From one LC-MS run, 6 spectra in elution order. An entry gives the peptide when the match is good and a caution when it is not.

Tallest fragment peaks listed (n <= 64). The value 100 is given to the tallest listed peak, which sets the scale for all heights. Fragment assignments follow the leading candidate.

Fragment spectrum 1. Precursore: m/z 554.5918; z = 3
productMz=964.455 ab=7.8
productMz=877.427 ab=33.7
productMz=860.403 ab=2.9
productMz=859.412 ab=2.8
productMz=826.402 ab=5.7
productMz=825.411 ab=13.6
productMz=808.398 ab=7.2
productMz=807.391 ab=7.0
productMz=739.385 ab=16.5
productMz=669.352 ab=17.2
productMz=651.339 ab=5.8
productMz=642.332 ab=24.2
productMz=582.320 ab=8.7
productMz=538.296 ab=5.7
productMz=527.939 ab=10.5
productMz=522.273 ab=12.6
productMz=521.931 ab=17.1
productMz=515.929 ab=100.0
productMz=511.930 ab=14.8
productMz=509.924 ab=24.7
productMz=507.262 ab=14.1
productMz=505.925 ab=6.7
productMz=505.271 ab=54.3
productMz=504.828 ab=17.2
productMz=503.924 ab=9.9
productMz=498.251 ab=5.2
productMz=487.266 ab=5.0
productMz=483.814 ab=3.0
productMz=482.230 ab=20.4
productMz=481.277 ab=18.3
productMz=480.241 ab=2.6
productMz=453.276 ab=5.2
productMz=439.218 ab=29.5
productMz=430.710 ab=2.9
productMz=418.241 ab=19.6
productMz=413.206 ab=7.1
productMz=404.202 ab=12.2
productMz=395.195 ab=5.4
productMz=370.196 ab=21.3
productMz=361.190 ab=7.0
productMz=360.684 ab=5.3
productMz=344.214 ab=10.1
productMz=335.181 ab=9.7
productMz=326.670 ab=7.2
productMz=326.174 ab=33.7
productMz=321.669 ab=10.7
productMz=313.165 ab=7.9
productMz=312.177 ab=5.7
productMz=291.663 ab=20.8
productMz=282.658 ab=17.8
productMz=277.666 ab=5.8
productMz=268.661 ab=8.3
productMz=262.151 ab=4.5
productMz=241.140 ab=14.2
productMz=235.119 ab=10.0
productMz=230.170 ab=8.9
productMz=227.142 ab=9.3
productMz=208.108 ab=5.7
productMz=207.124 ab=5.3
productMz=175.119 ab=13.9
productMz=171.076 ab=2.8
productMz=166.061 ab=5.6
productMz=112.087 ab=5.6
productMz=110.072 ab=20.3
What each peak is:
mz,ion
175.119,y1
262.151,y2
418.241,y4
505.271,y5
642.332,y6
321.669,y6(2+)
739.385,y7
370.196,y7(2+)
344.214,b1
481.277,b2
241.140,b2(2+)
582.320,b3
291.663,b3(2+)
669.352,b4
335.181,b4(2+)
487.266,y5-H2O
361.190,y7-H2O(2+)
282.658,b3-H2O(2+)
651.339,b4-H2O
326.174,b4-H2O(2+)
326.670,b4-NH3(2+)
825.411,b6-H3PO4
413.206,b6-H3PO4(2+)
453.276,a2
521.931,prec-H3PO4(3+)
207.124,int(PH-CO)
235.119,int(PH)
110.072,immonium H
112.087,immonium R-NH3
230.170,tag ion
Top hit: [TMT6plex]-NHTSSS[Phospho]PHSGVSR
Confidence: 0.95
Mods: a TMT 6/10/11-plex tag on the N-terminus and phosphorylation on S6 | Chemical formula: C61[13C]4H106N22[15N]O26P | Theoretical neutral mass: 1660.7522 Da

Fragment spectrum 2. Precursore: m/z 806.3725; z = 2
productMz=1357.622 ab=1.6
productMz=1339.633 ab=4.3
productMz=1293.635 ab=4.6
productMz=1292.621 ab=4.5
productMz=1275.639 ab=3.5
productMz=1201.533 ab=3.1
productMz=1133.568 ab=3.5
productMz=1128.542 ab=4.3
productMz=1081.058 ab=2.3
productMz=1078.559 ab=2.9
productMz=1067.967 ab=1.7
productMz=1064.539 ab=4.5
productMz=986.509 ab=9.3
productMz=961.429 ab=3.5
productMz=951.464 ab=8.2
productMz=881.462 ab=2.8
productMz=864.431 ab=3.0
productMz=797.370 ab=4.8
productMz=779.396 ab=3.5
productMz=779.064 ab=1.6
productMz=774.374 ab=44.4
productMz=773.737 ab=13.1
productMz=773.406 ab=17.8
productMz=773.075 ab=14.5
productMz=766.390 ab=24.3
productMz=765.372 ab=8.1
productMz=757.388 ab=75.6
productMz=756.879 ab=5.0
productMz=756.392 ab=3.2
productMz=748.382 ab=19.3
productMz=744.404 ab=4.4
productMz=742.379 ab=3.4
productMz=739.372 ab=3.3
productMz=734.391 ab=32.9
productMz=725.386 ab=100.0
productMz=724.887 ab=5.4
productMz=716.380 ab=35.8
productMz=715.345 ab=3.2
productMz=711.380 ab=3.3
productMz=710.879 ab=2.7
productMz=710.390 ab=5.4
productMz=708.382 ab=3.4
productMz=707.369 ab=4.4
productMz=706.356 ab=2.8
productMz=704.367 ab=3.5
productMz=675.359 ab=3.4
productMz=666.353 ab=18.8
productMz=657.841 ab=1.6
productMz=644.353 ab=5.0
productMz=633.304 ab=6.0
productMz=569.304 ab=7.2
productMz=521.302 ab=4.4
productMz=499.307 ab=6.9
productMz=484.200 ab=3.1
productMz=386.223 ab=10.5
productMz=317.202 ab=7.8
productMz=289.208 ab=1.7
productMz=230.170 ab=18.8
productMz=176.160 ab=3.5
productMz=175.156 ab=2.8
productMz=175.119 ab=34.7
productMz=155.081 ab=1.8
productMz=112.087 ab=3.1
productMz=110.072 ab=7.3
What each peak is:
mz,ion
175.119,y1
633.304,y5
1128.542,y10
317.202,b1
484.200,b2
569.304,y5-CH4SO
864.431,y8-CH4SO
951.464,y9-CH4SO
386.223,b2-H3PO4
499.307,b3-H3PO4
744.404,b6-H3PO4
881.462,b7-H3PO4
961.429,b7-H2O
289.208,a1
757.388,prec-H3PO4(2+)
774.374,prec-CH4SO(2+)
797.370,prec-H2O(2+)
110.072,immonium H
112.087,immonium R-NH3
230.170,tag ion
Top hit: [TMT6plex]-SS[Phospho]LSASHPM[Oxidation]VDR
Confidence: 0.95
Mods: a TMT 6/10/11-plex tag on the N-terminus, phosphorylation on S2 and oxidation on M9 | Chemical formula: C60[13C]4H108N18[15N]O25PS | Theoretical neutral mass: 1610.7327 Da

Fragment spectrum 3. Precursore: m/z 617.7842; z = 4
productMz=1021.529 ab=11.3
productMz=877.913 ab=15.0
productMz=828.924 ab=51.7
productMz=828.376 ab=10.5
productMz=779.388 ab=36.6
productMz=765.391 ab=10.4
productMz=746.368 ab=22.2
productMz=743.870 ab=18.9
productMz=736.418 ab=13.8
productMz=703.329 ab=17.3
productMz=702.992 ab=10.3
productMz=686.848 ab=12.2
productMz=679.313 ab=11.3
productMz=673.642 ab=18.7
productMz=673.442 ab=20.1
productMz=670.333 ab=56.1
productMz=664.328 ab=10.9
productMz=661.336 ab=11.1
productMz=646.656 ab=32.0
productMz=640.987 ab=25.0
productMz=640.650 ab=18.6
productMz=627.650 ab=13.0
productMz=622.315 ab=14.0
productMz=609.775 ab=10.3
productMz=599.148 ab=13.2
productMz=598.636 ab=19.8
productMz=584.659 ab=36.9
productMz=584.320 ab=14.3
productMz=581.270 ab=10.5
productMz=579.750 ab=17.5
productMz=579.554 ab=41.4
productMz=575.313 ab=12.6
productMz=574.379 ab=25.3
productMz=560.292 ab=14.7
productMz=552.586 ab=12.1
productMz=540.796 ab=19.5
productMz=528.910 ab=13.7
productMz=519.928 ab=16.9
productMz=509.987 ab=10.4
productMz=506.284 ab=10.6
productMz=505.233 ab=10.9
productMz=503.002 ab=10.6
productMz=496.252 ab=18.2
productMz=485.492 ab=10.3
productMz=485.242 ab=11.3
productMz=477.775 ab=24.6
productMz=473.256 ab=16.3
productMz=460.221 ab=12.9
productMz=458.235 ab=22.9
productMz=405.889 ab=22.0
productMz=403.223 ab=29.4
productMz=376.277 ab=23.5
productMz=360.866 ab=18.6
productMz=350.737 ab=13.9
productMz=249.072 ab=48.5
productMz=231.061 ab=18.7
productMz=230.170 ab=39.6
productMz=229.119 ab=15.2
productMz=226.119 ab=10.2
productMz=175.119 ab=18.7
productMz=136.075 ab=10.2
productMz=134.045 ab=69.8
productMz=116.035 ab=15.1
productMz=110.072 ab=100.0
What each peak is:
mz,ion
134.045,y1
249.072,y2
460.221,b2
477.775,b4(2+)
506.284,b5(2+)
528.910,b9(3+)
828.376,b10(2+)
552.586,b10(3+)
877.913,b11(2+)
679.313,b14(3+)
702.992,b15(3+)
116.035,y1-H2O
231.061,y2-H2O
540.796,b6-H3PO4(2+)
581.270,b6-NH3(2+)
686.848,b8-H3PO4(2+)
743.870,b9-H3PO4(2+)
779.388,b10-H3PO4(2+)
828.924,b11-H3PO4(2+)
229.119,int(LD)
110.072,immonium H
136.075,immonium Y
230.170,tag ion
703.329,b15(3+) 13C
Top hit: [TMT6plex]-DDK[TMT6plex]HGS[Phospho]YENAVHSGALDD
Confidence: 0.99
Mods: a TMT 6/10/11-plex tag on the N-terminus, a TMT 6/10/11-plex tag on K3 and phosphorylation on S6 | Chemical formula: C95[13C]8H157N26[15N]2O40P | Theoretical neutral mass: 2467.1059 Da

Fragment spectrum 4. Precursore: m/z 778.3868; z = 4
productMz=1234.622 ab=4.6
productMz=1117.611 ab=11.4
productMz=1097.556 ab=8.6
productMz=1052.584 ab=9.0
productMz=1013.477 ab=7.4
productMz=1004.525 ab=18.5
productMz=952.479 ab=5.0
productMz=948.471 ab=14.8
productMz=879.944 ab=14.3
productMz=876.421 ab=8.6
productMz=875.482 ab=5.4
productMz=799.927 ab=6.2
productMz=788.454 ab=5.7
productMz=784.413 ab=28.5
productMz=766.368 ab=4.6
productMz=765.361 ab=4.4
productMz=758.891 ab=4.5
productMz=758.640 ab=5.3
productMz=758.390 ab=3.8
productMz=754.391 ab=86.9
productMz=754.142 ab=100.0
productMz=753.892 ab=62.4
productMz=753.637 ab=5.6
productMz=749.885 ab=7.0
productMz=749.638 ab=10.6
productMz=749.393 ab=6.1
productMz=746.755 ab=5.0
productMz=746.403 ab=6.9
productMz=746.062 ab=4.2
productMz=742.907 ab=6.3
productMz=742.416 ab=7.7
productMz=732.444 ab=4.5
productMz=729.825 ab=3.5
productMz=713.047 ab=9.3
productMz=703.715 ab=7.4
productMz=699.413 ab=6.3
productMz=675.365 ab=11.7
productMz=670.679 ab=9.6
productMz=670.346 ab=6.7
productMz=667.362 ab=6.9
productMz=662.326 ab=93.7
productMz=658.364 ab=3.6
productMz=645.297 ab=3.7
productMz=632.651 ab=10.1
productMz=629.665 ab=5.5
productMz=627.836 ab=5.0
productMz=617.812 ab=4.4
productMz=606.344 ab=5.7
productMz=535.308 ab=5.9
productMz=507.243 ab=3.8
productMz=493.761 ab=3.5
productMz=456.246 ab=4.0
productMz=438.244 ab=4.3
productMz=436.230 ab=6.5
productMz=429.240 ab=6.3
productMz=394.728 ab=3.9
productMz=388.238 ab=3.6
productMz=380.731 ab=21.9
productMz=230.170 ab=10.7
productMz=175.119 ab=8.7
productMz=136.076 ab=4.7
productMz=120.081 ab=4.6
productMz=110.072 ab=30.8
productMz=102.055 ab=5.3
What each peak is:
mz,ion
175.119,y1
436.230,y3
662.326,y5
876.421,y7
1013.477,y8
507.243,y8(2+)
742.416,y10(2+)
799.927,y11(2+)
879.944,y12(2+)
948.471,y13(2+)
632.651,y13(3+)
670.346,y14(3+)
388.238,b2
535.308,b3
606.344,b4
645.297,y5-NH3
675.365,b5-H3PO4
788.454,b6-H3PO4
875.482,b7-H3PO4
1004.525,b8-H3PO4
1117.611,b9-H3PO4
627.836,b10-H3PO4(2+)
765.361,b12-H3PO4(2+)
753.892,prec-H3PO4(4+)
746.403,int(C[Carbamidomethyl]DK[TMT6plex]L)
102.055,immonium E
110.072,immonium H
120.081,immonium F
230.170,tag ion
670.679,y14(3+) 13C
754.142,prec-H3PO4(4+) 13C
754.391,prec-H3PO4(4+) 13C2
Top hit: [TMT6plex]-GTFAS[Phospho]LSELHC[Carbamidomethyl]DK[TMT6plex]LHVDPENFR
Confidence: 0.90
Next best: [TMT6plex]-GTFASLS[Phospho]ELHC[Carbamidomethyl]DK[TMT6plex]LHVDPENFR [0.05]
Mods: a TMT 6/10/11-plex tag on the N-terminus, phosphorylation on S5, carbamidomethylation on C11 and a TMT 6/10/11-plex tag on K13 | Chemical formula: C128[13C]8H211N34[15N]2O43PS | Theoretical neutral mass: 3109.5098 Da

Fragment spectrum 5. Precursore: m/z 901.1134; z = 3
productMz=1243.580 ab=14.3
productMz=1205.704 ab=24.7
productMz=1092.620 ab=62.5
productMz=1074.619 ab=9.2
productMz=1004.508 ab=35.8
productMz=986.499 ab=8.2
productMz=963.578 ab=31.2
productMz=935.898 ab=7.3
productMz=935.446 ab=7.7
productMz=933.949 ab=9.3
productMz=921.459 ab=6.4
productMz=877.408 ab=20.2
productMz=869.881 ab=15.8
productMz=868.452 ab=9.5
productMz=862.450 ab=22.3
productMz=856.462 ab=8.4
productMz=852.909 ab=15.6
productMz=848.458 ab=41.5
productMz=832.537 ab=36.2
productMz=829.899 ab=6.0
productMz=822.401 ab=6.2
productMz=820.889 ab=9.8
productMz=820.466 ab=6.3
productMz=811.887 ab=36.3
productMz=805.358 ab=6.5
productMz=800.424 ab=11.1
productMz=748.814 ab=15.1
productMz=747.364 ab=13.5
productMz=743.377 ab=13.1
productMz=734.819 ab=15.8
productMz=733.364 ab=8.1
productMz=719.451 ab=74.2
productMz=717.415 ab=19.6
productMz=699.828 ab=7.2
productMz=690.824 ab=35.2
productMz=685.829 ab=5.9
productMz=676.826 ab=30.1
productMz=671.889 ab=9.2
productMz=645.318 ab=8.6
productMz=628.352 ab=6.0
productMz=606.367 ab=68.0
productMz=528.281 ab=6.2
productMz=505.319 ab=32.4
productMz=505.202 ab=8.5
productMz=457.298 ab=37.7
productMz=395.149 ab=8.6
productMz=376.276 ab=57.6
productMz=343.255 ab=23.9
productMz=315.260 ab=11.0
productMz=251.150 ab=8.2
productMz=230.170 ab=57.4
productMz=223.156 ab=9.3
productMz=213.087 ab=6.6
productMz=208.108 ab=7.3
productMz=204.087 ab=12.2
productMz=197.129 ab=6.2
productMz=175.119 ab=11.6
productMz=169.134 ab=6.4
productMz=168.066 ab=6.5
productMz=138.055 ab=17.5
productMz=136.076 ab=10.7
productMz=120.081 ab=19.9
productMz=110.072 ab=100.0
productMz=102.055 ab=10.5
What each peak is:
mz,ion
376.276,y1
505.319,y2
606.367,y3
719.451,y4
832.537,y5
963.578,y6
1092.620,y7
1205.704,y8
671.889,y9(2+)
800.424,y11(2+)
343.255,b1
457.298,b2
717.415,b4
848.458,b5
748.814,b10(2+)
805.358,b11(2+)
869.881,b12(2+)
1004.508,b7-H3PO4
699.828,b10-H3PO4(2+)
820.889,b12-H3PO4(2+)
315.260,a1
820.466,a5
868.452,prec-H3PO4(3+)
223.156,int(HI-CO)
251.150,int(HI)
395.149,int(PC[Carbamidomethyl]H)
102.055,immonium E
110.072,immonium H
136.076,immonium Y
230.170,tag ion
Top hit: [TMT6plex]-INPYMSS[Phospho]PC[Carbamidomethyl]HIEMILTEK[TMT6plex]
Confidence: 0.85
Next best: [TMT6plex]-INPYMS[Phospho]SPC[Carbamidomethyl]HIEMILTEK[TMT6plex] [0.10]
Mods: a TMT 6/10/11-plex tag on the N-terminus, phosphorylation on S7, carbamidomethylation on C9 and a TMT 6/10/11-plex tag on K18 | Chemical formula: C110[13C]8H192N25[15N]2O36PS3 | Theoretical neutral mass: 2700.3132 Da

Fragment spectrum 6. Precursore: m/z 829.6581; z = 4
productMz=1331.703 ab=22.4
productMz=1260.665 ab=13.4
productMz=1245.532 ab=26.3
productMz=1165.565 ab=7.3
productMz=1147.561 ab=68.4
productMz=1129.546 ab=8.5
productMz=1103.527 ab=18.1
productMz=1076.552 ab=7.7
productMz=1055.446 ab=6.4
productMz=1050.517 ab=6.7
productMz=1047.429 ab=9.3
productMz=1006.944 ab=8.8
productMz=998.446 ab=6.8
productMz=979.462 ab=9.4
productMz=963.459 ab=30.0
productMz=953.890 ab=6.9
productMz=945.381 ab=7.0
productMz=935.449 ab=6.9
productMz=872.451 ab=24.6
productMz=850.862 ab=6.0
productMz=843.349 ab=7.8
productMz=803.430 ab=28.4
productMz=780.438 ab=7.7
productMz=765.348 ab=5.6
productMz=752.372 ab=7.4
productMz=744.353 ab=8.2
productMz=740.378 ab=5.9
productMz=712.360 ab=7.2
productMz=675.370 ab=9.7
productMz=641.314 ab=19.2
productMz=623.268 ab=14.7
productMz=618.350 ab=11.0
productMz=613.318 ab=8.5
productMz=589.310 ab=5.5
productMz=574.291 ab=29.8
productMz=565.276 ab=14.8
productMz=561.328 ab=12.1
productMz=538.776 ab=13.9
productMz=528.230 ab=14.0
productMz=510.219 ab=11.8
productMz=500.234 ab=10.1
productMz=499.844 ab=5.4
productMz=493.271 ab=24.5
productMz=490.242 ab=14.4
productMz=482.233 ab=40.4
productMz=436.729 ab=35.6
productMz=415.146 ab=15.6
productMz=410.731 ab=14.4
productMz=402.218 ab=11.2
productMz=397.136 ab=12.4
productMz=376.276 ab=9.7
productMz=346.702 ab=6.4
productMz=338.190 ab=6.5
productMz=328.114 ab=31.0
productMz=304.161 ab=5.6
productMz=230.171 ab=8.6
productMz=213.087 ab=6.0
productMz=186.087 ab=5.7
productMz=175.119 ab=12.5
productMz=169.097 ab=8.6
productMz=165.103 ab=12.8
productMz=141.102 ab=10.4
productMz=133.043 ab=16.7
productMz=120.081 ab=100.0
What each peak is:
mz,ion
175.119,y1
304.161,y2
490.242,y3
589.310,y4
752.372,y5
1245.532,y10
623.268,y10(2+)
561.328,b3
618.350,b4
675.370,b5
803.430,b6
963.459,b7
1076.552,b8
1260.665,b10
1331.703,b11
979.462,y8-H3PO4
328.114,int(PDD)
415.146,int(PDDS)
528.230,int(PDDSL)
641.314,int(PDDSLL)
133.043,immonium C(cam)
230.171,tag ion
Top hit: [TMT6plex]-VTMGGQC[Carbamidomethyl]IALAPDDSLLVPAGTS[Phospho]YVWER
Confidence: 0.70
Next best: [TMT6plex]-VTMGGQC[Carbamidomethyl]IALAPDDSLLVPAGT[Phospho]SYVWER [0.30]

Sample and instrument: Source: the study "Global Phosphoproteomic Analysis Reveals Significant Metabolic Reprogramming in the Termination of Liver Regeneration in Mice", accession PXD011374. The sample is from Mus musculus. Conditions of this sample: material: liver; extract: phosphopeptides (IMAC enrichment). Digestion: trypsin. Tandem mass spectra were obtained on Q Exactive Plus by means of HCD fragmentation.